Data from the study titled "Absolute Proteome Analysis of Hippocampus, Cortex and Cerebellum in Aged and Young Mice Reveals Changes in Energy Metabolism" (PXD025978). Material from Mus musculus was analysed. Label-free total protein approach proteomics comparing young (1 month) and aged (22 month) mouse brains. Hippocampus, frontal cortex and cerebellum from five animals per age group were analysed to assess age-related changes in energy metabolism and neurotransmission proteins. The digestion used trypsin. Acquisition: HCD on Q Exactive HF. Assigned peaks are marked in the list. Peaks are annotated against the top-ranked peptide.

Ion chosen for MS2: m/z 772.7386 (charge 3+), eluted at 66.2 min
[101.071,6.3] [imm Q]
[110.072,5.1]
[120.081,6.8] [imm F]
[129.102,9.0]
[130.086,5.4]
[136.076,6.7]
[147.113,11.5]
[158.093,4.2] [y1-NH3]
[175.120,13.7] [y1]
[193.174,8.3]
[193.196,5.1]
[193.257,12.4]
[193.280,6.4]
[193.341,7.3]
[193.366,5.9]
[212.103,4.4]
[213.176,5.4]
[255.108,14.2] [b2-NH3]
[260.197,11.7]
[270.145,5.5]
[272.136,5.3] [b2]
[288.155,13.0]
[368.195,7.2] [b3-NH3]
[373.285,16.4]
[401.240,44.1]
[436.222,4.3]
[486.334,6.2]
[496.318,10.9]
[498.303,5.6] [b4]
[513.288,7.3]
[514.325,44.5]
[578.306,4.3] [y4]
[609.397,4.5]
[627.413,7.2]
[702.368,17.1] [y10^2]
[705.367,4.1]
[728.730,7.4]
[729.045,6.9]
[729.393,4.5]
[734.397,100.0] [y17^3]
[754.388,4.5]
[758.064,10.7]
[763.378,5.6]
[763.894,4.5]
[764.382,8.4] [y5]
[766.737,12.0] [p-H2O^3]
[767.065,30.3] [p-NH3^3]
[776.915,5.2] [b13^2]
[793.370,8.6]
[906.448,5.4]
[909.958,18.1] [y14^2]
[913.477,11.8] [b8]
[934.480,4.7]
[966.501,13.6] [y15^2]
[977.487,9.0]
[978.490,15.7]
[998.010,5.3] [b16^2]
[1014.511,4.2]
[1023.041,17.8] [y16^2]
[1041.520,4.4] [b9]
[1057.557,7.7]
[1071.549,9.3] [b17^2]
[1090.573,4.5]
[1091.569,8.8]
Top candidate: DRIIGTQEQLNQRWQQFR [very high]
PTMs: none
Matched intensity: 45%
Bonds covered: 10 of 17
Protein match: Spectrin beta chain (Sptbn2, Q68FG2)
Taxon: Mus musculus
Residues whose order the peaks leave open: G5-E8, L10-R13